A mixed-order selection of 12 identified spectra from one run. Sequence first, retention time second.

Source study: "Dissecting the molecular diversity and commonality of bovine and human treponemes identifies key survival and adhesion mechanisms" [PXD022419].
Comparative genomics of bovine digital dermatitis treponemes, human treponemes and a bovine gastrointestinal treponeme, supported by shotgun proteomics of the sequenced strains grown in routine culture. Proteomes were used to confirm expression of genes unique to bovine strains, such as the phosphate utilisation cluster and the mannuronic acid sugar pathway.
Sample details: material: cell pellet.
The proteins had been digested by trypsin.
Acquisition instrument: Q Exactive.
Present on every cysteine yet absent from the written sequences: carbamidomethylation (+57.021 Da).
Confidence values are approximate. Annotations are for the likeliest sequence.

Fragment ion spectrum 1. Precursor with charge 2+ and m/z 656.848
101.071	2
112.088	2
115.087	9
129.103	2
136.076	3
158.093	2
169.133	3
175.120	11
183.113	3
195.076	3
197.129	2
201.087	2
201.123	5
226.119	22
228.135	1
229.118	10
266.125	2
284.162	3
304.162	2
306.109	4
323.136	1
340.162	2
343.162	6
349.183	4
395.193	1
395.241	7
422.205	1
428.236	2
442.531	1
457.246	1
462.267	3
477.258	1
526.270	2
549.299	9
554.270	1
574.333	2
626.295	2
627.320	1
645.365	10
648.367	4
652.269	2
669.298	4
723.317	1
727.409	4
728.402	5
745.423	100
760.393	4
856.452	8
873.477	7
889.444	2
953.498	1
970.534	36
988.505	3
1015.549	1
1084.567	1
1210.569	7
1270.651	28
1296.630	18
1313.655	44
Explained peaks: 175.120 y1 +R, 349.183 y3 +SS, 462.267 y4 +L, 549.299 y5 +S, 648.367 y6 +V, 745.423 y7 +P, 873.477 y8 +Q, 970.534 y9 +P, 1084.567 y10 +N, 229.118 b2 +LD, 343.162 b3 +N, 158.093 y1-NH3, 727.409 y7-H2O, 856.452 y8-NH3, 428.236 y8-H2O^2, 953.498 y9-NH3, 477.258 y9-NH3^2, 422.205 b4-H2O, 201.123 a2, 169.133 internal-PV-CO, 197.129 internal-PV, 226.119 internal-PQ, 284.162 internal-PVS, 340.162 internal-NPQ, 101.071 imm. Q, 112.088 imm. R-NH3
Peptide: LDNPQPVSLSSR
Confidence: 99%
Runners-up: none found
Elution time: 36.0 minutes

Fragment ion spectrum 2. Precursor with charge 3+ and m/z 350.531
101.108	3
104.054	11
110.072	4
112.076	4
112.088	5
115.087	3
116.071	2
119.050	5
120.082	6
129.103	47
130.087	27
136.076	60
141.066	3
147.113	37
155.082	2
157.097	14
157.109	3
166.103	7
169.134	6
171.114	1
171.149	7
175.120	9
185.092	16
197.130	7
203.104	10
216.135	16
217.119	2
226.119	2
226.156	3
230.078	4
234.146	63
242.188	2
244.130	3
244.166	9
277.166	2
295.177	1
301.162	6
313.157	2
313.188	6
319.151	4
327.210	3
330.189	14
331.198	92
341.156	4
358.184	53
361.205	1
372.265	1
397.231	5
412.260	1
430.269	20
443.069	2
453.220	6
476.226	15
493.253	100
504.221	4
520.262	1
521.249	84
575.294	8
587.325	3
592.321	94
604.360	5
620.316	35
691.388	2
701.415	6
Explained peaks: 147.113 y1 +K, 234.146 y2 +S, 331.198 y3 +P, 166.103 y3^2, 430.269 y4 +V, 301.162 b3 +RSG, 358.184 b4 +G, 521.249 b5 +Y, 620.316 b6 +V, 129.103 y1-H2O, 130.087 y1-NH3, 216.135 y2-H2O, 217.119 y2-NH3, 313.188 y3-H2O, 157.097 y3-H2O^2, 412.260 y4-H2O, 341.156 b4-NH3, 504.221 b5-NH3, 330.189 a4, 493.253 a5, 592.321 a6, 169.134 internal-VP-CO, 185.092 internal-PS, 197.130 internal-VP, 101.108 imm. K, 112.088 imm. R-NH3, 136.076 imm. Y
Peptide: RSGGYVVPSK
Confidence: 99%
Runners-up: none found
Elution time: 19.9 minutes

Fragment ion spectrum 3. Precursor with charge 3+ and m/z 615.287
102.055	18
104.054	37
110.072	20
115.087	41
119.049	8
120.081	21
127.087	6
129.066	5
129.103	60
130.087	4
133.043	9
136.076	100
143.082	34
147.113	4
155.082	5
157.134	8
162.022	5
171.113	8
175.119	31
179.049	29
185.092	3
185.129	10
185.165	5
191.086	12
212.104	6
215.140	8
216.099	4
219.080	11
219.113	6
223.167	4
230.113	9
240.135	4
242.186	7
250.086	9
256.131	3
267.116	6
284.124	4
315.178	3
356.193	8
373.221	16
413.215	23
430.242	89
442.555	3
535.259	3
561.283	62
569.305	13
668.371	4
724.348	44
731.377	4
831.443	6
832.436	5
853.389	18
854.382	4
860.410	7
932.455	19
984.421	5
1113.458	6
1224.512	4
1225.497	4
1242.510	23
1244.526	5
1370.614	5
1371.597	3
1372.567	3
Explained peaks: 175.119 y1 +R, 373.221 y3 +PT, 430.242 y4 +G, 561.283 y5 +M, 724.348 y6 +Y, 853.389 y7 +E, 984.421 y8 +M, 1242.510 y10 +EE, 1370.614 y11 +K, 143.082 b2 +AA, 230.113 b3 +S, 731.377 b7, 860.410 b8 +E, 356.193 y3-NH3, 413.215 y4-NH3, 1224.512 y10-H2O, 1225.497 y10-NH3, 212.104 b3-H2O, 115.087 a2, 127.087 internal-GP-CO, 155.082 internal-GP, 191.086 internal-SM-CO, 219.080 internal-SM, 242.186 internal-LK, 256.131 internal-GPT, 102.055 imm. E, 104.054 imm. M, 136.076 imm. Y
Peptide: AASMLKEEMEYMGPTR
Confidence: 99%
Runners-up: none found
Elution time: 47.0 minutes

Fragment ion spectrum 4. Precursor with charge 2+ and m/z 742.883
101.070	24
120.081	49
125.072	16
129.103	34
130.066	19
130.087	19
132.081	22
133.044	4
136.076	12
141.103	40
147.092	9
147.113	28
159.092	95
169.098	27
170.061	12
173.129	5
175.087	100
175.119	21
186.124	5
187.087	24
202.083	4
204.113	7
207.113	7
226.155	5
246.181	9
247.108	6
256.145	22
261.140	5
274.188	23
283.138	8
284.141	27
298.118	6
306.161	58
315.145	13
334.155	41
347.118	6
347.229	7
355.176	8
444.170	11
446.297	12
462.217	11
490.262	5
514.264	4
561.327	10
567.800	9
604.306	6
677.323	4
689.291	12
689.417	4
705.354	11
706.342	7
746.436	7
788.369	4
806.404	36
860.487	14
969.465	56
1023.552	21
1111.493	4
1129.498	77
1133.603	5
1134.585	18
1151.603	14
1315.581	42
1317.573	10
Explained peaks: 147.113 y1 +K, 246.181 y2 +V, 347.229 y3 +T, 446.297 y4 +V, 561.327 y5 +D, 689.417 y6 +K, 746.436 y7 +G, 860.487 y8 +N, 1023.552 y9 +Y, 1151.603 y10 +Q, 334.155 b2 +FW, 462.217 b3 +Q, 129.103 y1-H2O, 130.087 y1-NH3, 1133.603 y10-H2O, 1134.585 y10-NH3, 567.800 y10-NH3^2, 306.161 a2, 101.070 imm. Q, 120.081 imm. F, 136.076 imm. Y, 159.092 imm. W
Peptide: FWQYNGKDVTVK
Confidence: 99%
Runners-up: none found
Elution time: 41.1 minutes

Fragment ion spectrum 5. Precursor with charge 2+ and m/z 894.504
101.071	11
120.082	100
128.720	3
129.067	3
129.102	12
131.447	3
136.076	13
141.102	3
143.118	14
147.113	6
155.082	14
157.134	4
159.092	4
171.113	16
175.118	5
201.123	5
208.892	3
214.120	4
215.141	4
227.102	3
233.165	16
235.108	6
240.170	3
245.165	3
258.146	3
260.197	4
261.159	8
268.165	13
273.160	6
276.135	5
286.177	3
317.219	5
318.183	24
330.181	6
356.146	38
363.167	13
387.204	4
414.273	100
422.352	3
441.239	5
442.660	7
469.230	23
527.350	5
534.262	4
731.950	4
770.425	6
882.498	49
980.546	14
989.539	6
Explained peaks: 147.113 y1 +K, 260.197 y2 +L, 317.219 y3 +G, 414.273 y4 +P, 527.350 y5 +I, 882.498 y8 +PEE, 171.113 b2 +GI, 318.183 b3 +F, 129.102 y1-H2O, 143.118 a2, 155.082 internal-PG, 201.123 internal-LS, 227.102 internal-PE, 233.165 internal-IF-CO, 235.108 internal-SF, 261.159 internal-IF, 268.165 internal-IPG, 276.135 internal-FQ, 356.146 internal-PEE, 363.167 internal-SFQ, 469.230 internal-IPEE, 101.071 imm. Q, 120.082 imm. F
Peptide: GIFLSFQIPEEIPGLK
Confidence: 99%
Runners-up: none found
Elution time: 80.0 minutes

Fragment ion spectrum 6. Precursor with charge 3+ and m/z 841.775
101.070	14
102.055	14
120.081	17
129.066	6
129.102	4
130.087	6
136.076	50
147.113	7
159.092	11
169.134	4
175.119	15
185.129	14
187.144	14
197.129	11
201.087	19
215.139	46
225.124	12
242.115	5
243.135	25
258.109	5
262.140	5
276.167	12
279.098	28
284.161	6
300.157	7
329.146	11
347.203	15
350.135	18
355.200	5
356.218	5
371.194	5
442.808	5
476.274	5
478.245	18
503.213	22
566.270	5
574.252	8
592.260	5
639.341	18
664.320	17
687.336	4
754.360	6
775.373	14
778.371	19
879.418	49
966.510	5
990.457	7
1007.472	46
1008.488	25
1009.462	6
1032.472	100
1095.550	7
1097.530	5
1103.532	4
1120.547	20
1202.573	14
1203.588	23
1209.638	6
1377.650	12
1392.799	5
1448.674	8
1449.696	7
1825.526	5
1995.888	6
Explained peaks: 147.113 y1 +K, 262.140 y2 +D, 476.274 y4 +TL, 639.341 y5 +Y, 754.360 y6 +D, 966.510 y8 +LV, 1095.550 y9 +E, 775.373 b7, 1032.472 b10 +AAD, 566.270 b11^2 +V, 1202.573 b12 +A, 129.102 y1-H2O, 130.087 y1-NH3, 258.109 internal-DAA, 356.218 internal-ILE, 102.055 imm. E, 120.081 imm. F, 136.076 imm. Y
Peptide: LGFREGDAADVAILELVDYTLDK
Confidence: 99%
Runners-up: none found
Probable second peptide in the scan: ELYDALASTIAEQLQTNWMATR [z=3] - 175.119 y1, 243.135 b2, 276.167 y2, 347.203 y3, 478.245 y4, 592.260 b5, 664.320 y5, 778.371 y6, 879.418 y7, 1007.472 y8, 1377.650 y11
Elution time: 89.0 minutes

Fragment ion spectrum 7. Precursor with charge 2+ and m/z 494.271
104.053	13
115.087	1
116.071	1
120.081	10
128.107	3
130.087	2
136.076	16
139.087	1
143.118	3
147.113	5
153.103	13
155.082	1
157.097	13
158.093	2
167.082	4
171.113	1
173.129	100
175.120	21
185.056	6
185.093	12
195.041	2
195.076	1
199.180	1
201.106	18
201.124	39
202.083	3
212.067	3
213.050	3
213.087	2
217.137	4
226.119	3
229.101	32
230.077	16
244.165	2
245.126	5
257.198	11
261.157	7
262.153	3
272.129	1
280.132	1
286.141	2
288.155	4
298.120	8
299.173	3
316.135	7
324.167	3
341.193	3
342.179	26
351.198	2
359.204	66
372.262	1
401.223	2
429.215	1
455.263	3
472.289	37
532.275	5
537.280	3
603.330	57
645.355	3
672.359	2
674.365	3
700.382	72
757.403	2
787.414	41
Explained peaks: 175.120 y1 +R, 262.153 y2 +S, 359.204 y3 +P, 472.289 y4 +I, 603.330 y5 +M, 700.382 y6 +P, 787.414 y7 +S, 201.124 b2 +SL, 288.155 b3 +S, 158.093 y1-NH3, 245.126 y2-NH3, 341.193 y3-H2O, 342.179 y3-NH3, 455.263 y4-NH3, 173.129 a2, 157.097 internal-SP-CO, 167.082 internal-SP-H2O, 185.093 internal-SP, 201.106 internal-PM-CO, 229.101 internal-PM, 298.120 internal-SPM-H2O, 316.135 internal-SPM, 429.215 internal-LSPM, 104.053 imm. M
Peptide: SLSPMIPSR
Confidence: 99%
Runners-up: none found
Elution time: 40.3 minutes

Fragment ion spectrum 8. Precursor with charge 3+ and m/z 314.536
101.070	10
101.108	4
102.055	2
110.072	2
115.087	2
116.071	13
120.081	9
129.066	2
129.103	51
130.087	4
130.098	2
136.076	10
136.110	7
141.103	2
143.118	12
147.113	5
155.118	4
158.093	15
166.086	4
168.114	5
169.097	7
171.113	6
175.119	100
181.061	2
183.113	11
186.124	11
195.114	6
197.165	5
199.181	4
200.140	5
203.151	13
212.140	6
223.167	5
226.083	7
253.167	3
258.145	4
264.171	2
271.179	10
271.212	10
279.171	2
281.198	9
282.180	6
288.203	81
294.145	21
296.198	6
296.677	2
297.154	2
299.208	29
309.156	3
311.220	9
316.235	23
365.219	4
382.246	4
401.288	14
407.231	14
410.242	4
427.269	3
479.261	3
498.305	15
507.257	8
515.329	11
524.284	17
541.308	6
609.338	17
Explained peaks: 175.119 y1 +R, 288.203 y2 +I, 401.288 y3 +L, 515.329 y4 +N, 186.124 b2 +KG, 299.208 b3 +I, 427.269 b4 +Q, 541.308 b5 +N, 158.093 y1-NH3, 271.179 y2-NH3, 498.305 y4-NH3, 168.114 b2-H2O, 169.097 b2-NH3, 281.198 b3-H2O, 282.180 b3-NH3, 141.103 b3-H2O^2, 410.242 b4-NH3, 524.284 b5-NH3, 101.108 a1, 271.212 a3, 143.118 internal-GI-CO, 171.113 internal-GI, 101.070 imm. Q
Peptide: KGIQNLIR
Confidence: 95%
Runners-up: none found
Elution time: 30.8 minutes

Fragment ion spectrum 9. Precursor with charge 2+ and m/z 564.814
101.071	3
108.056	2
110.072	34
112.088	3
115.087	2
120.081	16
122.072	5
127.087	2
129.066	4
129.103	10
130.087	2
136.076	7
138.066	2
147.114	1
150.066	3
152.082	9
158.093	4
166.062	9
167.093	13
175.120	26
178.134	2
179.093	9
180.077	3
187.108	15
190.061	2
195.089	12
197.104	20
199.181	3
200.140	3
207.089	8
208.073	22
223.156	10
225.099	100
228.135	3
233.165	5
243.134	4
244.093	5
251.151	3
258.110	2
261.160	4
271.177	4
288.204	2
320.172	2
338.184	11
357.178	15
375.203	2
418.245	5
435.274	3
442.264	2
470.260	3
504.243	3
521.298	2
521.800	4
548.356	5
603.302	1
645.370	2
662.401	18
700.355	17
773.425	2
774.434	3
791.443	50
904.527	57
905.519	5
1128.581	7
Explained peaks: 175.120 y1 +R, 288.204 y2 +I, 435.274 y3 +F, 548.356 y4 +I, 662.401 y5 +N, 791.443 y6 +E, 904.527 y7 +I, 521.298 y8^2 +H, 225.099 b2 +SH, 338.184 b3 +I, 158.093 y1-NH3, 271.177 y2-NH3, 418.245 y3-NH3, 645.370 y5-NH3, 207.089 b2-H2O, 320.172 b3-H2O, 197.104 a2, 200.140 internal-NI-CO, 223.156 internal-HI-CO, 228.135 internal-NI, 233.165 internal-IF-CO, 243.134 internal-IE, 244.093 internal-EN, 251.151 internal-HI, 261.160 internal-IF, 357.178 internal-IEN, 375.203 internal-NIF, 470.260 internal-IENI, 110.072 imm. H, 112.088 imm. R-NH3, 120.081 imm. F
Peptide: SHIENIFIR
Confidence: 99%
Runners-up: none found
Elution time: 42.0 minutes

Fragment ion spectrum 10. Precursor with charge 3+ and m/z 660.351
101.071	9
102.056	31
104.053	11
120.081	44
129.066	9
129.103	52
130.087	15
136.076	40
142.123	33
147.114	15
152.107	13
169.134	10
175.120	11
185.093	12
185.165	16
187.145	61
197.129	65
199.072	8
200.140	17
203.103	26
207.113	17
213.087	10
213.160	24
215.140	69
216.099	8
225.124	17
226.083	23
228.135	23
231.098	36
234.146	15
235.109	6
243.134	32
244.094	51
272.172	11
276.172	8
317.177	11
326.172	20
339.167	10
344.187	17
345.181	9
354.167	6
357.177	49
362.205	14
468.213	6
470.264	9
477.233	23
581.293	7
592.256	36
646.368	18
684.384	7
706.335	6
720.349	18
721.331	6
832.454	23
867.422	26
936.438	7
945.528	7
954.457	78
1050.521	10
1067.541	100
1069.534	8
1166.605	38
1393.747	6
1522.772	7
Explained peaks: 147.114 y1 +K, 234.146 y2 +S, 362.205 y3 +Q, 477.233 y4 +D, 592.256 y5 +D, 720.349 y6 +K, 867.422 y7 +F, 954.457 y8 +S, 1067.541 y9 +L, 1166.605 y10 +V, 1393.747 y12 +NL, 1522.772 y13 +E, 215.140 b2 +IT, 344.187 b3 +E, 129.103 y1-H2O, 130.087 y1-NH3, 345.181 y3-NH3, 936.438 y8-H2O, 1050.521 y9-NH3, 197.129 b2-H2O, 326.172 b3-H2O, 187.145 a2, 185.165 internal-LV-CO, 200.140 internal-NL-CO, 203.103 internal-TE-CO, 207.113 internal-SF-CO, 213.087 internal-TE-H2O, 213.160 internal-LV, 216.099 internal-QS, 225.124 internal-EL-H2O, 226.083 internal-EN-H2O, 228.135 internal-NL, 231.098 internal-TE, 235.109 internal-SF, 243.134 internal-EL, 244.094 internal-EN, 276.172 internal-FK, 339.167 internal-LEN-H2O, 357.177 internal-LEN, 470.264 internal-LENL, 101.071 imm. Q, 102.056 imm. E, 120.081 imm. F
Peptide: ITELENLVLSFKDDQSK
Confidence: 99%
Runners-up: none found
Elution time: 66.6 minutes

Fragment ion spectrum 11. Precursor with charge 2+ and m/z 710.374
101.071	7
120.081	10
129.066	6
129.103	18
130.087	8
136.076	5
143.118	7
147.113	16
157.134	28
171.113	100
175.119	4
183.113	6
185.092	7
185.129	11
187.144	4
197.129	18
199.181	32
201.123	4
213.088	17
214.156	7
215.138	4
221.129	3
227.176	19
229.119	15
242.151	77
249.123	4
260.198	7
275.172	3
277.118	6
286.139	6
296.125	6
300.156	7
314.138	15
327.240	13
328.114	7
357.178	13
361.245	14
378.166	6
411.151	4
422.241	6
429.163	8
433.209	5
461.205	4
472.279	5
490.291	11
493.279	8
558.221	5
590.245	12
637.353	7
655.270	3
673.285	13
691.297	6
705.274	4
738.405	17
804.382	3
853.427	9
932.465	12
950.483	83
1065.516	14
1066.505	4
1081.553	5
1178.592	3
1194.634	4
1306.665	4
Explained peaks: 147.113 y1 +K, 260.198 y2 +L, 361.245 y3 +T, 490.291 y4 +E, 637.353 y5 +F, 738.405 y6 +T, 853.427 y7 +D, 950.483 y8 +P, 1065.516 y9 +D, 1178.592 y10 +I, 1306.665 y12 +GA, 171.113 b2 +IG, 242.151 b3 +A, 129.103 y1-H2O, 130.087 y1-NH3, 472.279 y4-H2O, 932.465 y8-H2O, 143.118 a2, 214.156 a3, 101.071 internal-GA-CO, 129.066 internal-GA, 157.134 internal-AI-CO, 185.092 internal-DP-CO, 185.129 internal-AI, 187.144 internal-TL-CO, 197.129 internal-TL-H2O, 201.123 internal-ID-CO, 213.088 internal-DP, 215.138 internal-TL, 221.129 internal-TF-CO, 229.119 internal-ID, 249.123 internal-TF, 277.118 internal-FE, 296.125 internal-PDT-H2O, 300.156 internal-AID, 314.138 internal-PDT, 328.114 internal-DPD, 357.178 internal-GAID, 378.166 internal-TFE, 429.163 internal-DPDT, 461.205 internal-PDTF, 590.245 internal-PDTFE, 691.297 internal-PDTFET, 120.081 imm. F
Peptide: IGAIDPDTFETLK
Confidence: 99%
Runners-up: none found
Probable second peptide in the scan: IIISTSEAIAFGAK [z=2] - 227.176 b2, 275.172 y3, 422.241 y4, 493.279 y5, 1081.553 y11, 1194.634 y12
Elution time: 57.2 minutes

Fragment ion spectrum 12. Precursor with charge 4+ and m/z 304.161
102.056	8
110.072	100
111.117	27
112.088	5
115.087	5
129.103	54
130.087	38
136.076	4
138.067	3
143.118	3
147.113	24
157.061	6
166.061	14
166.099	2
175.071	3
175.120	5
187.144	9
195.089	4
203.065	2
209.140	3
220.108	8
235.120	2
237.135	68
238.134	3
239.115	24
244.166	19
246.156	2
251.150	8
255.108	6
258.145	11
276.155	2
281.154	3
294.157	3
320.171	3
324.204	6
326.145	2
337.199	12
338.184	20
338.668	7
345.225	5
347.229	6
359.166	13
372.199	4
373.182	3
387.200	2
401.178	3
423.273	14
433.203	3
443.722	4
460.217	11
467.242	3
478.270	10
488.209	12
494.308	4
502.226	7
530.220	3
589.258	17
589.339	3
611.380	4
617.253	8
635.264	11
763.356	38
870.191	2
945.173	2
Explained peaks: 147.113 y1 +K, 276.155 y2 +E, 281.154 y4^2 +RE, 338.668 y5^2 +D, 763.356 y6 +S, 237.135 b2 +VH, 338.184 b3 +T, 129.103 y1-H2O, 130.087 y1-NH3, 258.145 y2-H2O, 373.182 y6-H2O^2, 320.171 b3-H2O, 209.140 a2, 175.071 internal-SD-CO, 203.065 internal-SD, 239.115 internal-HT, 359.166 internal-SDR, 401.178 internal-DRE, 488.209 internal-SDRE, 530.220 internal-DREE, 102.056 imm. E, 110.072 imm. H, 112.088 imm. R-NH3
Peptide: VHTLSDREEK
Confidence: 99%
Runners-up: none found
Elution time: 14.9 minutes